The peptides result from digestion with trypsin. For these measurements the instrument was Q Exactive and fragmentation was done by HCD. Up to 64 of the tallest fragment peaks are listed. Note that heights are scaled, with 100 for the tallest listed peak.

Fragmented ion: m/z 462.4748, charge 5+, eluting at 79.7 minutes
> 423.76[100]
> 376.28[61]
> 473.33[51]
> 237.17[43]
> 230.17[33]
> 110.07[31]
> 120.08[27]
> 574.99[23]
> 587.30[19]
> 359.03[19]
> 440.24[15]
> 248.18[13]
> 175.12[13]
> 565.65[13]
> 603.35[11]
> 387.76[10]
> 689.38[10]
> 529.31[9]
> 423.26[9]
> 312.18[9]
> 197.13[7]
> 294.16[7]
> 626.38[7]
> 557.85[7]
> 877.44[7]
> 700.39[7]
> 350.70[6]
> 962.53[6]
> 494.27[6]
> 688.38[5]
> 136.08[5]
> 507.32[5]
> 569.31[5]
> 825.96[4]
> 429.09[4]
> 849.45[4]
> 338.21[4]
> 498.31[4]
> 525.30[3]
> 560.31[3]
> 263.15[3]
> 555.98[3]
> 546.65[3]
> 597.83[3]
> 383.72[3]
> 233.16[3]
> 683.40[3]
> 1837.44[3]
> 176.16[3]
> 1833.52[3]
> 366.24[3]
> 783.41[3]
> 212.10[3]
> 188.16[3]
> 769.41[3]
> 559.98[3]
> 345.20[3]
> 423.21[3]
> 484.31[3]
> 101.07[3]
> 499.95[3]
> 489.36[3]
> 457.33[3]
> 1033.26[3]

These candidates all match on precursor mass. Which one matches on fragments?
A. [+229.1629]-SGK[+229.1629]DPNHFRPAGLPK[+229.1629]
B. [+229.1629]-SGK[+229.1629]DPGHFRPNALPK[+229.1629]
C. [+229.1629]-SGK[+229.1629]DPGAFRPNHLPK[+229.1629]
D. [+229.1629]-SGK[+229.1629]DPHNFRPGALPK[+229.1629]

A, i.e. [+229.1629]-SGK[+229.1629]DPNHFRPAGLPK[+229.1629].

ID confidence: very high
Assigned peaks: imm(H) = 110.07 | imm(F) = 120.08 | internal PN = 212.10 | whole tag = 230.17 | y2^2 = 237.17 | b3^2 = 366.24 | y1 = 376.28 | b4^2 = 423.76 | y2 = 473.33 | y7^2 = 484.31 | b9^3 = 499.95 | b6^2 = 529.31 | b11^3 = 555.98 | y8^2 = 557.85 | b12^3 = 574.99 | b7^2 = 597.83 | y9^2 = 626.38 | y10^2 = 683.40